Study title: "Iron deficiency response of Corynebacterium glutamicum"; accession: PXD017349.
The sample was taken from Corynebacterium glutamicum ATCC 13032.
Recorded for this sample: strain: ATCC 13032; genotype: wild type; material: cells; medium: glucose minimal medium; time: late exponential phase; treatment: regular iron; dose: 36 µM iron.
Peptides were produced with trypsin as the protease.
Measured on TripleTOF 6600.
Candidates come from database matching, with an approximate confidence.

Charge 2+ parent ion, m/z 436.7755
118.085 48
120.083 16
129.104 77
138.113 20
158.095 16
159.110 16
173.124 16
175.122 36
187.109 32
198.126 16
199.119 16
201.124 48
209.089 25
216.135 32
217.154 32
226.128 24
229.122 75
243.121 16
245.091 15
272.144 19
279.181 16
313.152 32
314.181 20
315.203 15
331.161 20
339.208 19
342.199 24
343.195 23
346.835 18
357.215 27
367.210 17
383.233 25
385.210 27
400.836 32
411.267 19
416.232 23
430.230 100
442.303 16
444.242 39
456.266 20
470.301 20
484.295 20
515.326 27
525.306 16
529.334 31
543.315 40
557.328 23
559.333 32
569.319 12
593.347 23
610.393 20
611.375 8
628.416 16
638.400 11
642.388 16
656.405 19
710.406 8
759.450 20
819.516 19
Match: VSKDLIVV, very strong
Modifications: none | Chemical formula: C40H73N9O12 | Bonds covered: 6 of 7 | Protein's organism: Corynebacterium glutamicum | Neutral mass: 871.536 Da | Stretches of unproven order: V1-S2
Marked peaks:
mz,ion
118.085,y1
217.154,y2
187.109,b2
315.203,b3
430.230,b4
543.315,b5
656.405,b6
525.306,b5-H2O
159.110,a2
313.152,int. SKD-H2O
331.161,int. SKD
357.215,int. KDL
470.301,int. KDLI